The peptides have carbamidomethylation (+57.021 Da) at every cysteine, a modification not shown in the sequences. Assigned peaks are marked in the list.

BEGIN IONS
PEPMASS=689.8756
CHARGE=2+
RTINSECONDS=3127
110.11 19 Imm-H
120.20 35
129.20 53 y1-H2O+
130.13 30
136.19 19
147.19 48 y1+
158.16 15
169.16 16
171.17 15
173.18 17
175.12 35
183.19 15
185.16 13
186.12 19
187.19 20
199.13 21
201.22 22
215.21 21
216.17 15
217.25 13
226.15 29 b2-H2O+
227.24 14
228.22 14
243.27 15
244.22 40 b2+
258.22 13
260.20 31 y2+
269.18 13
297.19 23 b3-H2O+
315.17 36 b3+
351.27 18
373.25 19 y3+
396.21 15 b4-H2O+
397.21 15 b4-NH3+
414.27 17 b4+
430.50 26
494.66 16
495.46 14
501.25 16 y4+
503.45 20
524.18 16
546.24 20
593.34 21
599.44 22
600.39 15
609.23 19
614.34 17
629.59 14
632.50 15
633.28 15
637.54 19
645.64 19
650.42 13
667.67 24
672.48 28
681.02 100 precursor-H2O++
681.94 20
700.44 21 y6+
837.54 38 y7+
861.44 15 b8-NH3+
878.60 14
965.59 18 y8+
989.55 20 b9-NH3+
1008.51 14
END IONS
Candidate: QDAVQHAQQLLK (confidence 0.99)
Formula: C59H99N19O19
Error: +0.1 ppm
Measured neutral mass: 1377.737 Da

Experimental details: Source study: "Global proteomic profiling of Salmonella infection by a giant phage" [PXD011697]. The analysed material came from Salmonella phage SPN3US. Conditions of this sample: material: cells; medium: M9CA medium with glucose. The protein sample was treated with trypsin for digestion. MS/MS acquired on Orbitrap Fusion Lumos. Expect fragment mass errors of up to 0.5 m/z.